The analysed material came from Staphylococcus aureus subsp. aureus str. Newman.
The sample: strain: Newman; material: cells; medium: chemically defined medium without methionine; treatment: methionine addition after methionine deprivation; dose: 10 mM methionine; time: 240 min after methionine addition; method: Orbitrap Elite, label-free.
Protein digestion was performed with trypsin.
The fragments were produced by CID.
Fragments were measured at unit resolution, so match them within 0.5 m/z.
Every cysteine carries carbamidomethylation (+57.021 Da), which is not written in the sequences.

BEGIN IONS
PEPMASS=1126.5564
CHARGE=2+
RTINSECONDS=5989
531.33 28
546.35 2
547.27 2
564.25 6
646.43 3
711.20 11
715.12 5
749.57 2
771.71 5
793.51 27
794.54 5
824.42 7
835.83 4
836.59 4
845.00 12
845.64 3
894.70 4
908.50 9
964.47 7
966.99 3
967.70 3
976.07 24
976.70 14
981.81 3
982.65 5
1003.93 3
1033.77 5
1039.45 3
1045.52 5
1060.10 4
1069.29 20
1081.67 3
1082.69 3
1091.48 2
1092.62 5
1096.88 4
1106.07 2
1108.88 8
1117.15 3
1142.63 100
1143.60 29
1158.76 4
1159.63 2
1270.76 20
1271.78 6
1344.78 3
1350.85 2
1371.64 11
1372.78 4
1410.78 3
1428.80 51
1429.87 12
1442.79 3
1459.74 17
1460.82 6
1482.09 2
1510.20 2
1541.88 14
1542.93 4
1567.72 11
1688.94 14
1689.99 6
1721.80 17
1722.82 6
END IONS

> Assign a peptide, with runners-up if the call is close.
1) DADYVFLGTKPHDFDALATR	99%

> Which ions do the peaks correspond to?
  531.33 y5
  646.43 y6
  793.51 y7
  908.50 y8
  1045.52 y9
  1142.63 y10
  1270.76 y11
  1371.64 y12
  1428.80 y13
  1541.88 y14
  1688.94 y15
  845.00 y15^2+
  894.70 y16^2+
  976.07 y17^2+
  1033.77 y18^2+
  1069.29 y19^2+
  564.25 b5
  711.20 b6
  824.42 b7
  982.65 b9
  1344.78 b12
  1459.74 b13
  1721.80 b15
  1410.78 y13-H2O
  546.35 b5-H2O
  964.47 b9-H2O
  1092.62 b10-H2O
  1442.79 b13-NH3
  1082.69 a10
  794.54 y7 iso1
  1143.60 y10 iso1
  1271.78 y11 iso1
  1372.78 y12 iso1
  1429.87 y13 iso1
  1460.82 b13 iso1
  1542.93 y14 iso1
  1689.99 y15 iso1
  1722.82 b15 iso1

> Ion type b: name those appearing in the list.
b5, b6, b7, b9, b12, b13 and b15.

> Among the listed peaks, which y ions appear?
y5, y6, y7, y8, y9, y10, y11, y12, y13, y14, y15, y16, y17, y18 and y19.

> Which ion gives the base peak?
mz=1142.63; ion=y10; description=the last 10 residues (PHDFDALATR), charge 1+

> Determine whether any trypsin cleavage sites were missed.
No site was missed.